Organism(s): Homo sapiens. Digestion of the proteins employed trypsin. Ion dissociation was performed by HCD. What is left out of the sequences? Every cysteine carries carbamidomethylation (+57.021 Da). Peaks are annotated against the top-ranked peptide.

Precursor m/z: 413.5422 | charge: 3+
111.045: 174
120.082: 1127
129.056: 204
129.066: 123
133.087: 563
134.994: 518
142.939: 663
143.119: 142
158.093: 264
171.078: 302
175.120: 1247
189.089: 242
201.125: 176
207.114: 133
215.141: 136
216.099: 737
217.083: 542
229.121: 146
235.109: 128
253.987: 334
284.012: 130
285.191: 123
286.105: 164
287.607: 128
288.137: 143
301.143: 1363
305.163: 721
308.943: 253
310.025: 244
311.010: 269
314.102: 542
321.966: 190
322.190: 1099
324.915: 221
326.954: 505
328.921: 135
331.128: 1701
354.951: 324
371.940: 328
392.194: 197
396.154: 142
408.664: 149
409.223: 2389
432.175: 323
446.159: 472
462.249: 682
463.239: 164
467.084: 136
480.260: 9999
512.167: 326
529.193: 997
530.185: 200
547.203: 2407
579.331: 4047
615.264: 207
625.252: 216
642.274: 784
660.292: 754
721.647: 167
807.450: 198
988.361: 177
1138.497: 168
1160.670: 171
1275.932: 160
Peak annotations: 480.260: y4; 579.331: y5; 547.203: b5; 409.223: y3; 331.128: int(DSQ); 175.120: y1; 120.082: Imm-F; 322.190: y2; 529.193: b5-H2O; 642.274: b6-H2O; 660.292: b6; 216.099: int(SQ); 305.163: y2-NH3; 462.249: y4-H2O; 217.083: b2; 432.175: b4; 158.093: y1-NH3; 189.089: a2; 392.194: y3-NH3; 201.125: int(DL-CO); 286.105: b3-H2O; 229.121: int(DL); 207.114: int(SF-CO); 235.109: int(SF)
Likeliest peptide: TDSQDLVASFR (confident, 99%)
Molecular formula: C52H83N15O20; Calculated monoisotopic mass: 1237.5939 Da; Error: +8.8 ppm; Matched intensity: 74%; Bond coverage: 8 of 10; Protein: Retinoblastoma-binding protein 5 (RBBP5, Q15291); Residues: 180-190; Observed mass: 1237.605 Da; Residues whose order the peaks leave open: T1-D2, S3-Q4